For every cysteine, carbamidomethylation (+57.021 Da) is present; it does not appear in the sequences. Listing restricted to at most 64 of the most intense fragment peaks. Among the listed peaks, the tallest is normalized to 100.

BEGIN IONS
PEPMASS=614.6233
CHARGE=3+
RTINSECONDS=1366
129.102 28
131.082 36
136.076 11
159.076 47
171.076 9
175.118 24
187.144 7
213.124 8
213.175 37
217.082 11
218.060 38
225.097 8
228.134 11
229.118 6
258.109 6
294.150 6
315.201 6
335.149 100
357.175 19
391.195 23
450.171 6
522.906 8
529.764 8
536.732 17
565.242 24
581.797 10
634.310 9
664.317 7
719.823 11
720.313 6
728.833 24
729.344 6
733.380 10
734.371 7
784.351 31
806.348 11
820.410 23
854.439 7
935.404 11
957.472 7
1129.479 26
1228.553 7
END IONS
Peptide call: SAVQEVVGHENNKDCR - 99%
PTMs: only the fixed ones
Elemental formula: C73H120N26O28S
Theoretical neutral mass: 1840.8486 Da
Mass error: -0.3 ppm
Share of listed intensity explained: 61%
Cleavages seen: 11 of 15
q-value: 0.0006
Source protein: Coronin (DPMN_056136, A0A9D4CR63)
Residues: 207-222
Organism: Dreissena polymorpha
Specificity: one end was not made by the enzyme
Annotated peaks:
131.08  a2
159.08  b2
175.12  y1
217.08  y3-NH3 2+
228.13  int VQ
229.12  int EV
258.11  int QE
335.15  y2
357.18  int VQE
450.17  y3
536.73  y8 2+
565.24  y9 2+
664.32  y11 2+
719.82  y12-H2O 2+
720.31  y12-NH3 2+
728.83  y12 2+
784.35  y13-NH3 2+
806.35  y6
935.40  y7
1129.48  y9
1228.55  y10

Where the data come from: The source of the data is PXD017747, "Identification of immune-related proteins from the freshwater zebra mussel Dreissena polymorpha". Species: Dreissena polymorpha. Enzyme used for proteolysis: trypsin. The experiment used Q Exactive HF as its mass spectrometer.